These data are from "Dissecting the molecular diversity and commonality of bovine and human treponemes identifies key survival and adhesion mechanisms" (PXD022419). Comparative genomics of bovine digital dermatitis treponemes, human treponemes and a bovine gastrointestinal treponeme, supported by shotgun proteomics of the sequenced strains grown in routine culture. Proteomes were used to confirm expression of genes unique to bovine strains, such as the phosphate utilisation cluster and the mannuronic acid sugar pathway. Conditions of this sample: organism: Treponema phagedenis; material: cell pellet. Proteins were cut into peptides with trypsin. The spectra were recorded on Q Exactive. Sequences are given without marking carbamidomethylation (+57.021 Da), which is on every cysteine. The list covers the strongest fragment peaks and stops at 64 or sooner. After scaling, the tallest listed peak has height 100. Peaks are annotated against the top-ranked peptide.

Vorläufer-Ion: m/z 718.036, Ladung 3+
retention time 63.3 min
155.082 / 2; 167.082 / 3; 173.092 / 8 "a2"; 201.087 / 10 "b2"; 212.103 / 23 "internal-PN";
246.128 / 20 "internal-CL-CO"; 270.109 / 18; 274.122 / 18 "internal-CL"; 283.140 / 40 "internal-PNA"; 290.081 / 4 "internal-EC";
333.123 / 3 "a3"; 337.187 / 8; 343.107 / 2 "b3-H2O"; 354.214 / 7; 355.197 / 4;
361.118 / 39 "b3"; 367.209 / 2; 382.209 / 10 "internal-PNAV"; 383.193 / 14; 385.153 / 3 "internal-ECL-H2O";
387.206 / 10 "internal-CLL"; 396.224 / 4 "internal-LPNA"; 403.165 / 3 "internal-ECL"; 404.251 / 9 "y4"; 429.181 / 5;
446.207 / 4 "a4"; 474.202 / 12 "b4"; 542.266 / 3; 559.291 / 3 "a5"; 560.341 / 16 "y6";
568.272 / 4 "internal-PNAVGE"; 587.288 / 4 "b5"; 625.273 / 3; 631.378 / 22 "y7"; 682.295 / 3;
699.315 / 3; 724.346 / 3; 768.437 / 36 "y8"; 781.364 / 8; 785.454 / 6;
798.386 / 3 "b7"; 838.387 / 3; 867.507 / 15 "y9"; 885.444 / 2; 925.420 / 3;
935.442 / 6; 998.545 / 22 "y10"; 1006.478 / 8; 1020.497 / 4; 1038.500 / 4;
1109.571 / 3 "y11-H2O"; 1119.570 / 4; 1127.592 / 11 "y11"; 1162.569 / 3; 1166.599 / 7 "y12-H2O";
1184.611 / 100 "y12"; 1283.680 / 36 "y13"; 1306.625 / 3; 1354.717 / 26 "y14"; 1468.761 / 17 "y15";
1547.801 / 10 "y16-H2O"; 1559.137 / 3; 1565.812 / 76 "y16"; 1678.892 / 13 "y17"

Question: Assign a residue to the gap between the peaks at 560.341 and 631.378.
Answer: The observed gap, 71.037, agrees with the residue mass of alanine (A), 71.037.

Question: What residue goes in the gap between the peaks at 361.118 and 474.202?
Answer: The gap equals 113.084 and corresponds to leucine or isoleucine (L/I), which has a residue mass of 113.084.

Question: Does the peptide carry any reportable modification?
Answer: No, none to report.

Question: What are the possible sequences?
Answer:
- AECLLPNAVGEMVHAGVGSIK [99%]

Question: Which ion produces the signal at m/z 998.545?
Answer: What appears at m/z 998.545 is y10, namely the last 10 residues (MVHAGVGSIK), charge 1+.

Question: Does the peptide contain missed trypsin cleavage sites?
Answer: No.

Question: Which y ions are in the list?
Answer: y4, y6, y7, y8, y9, y10, y11, y12, y13, y14, y15, y16 and y17.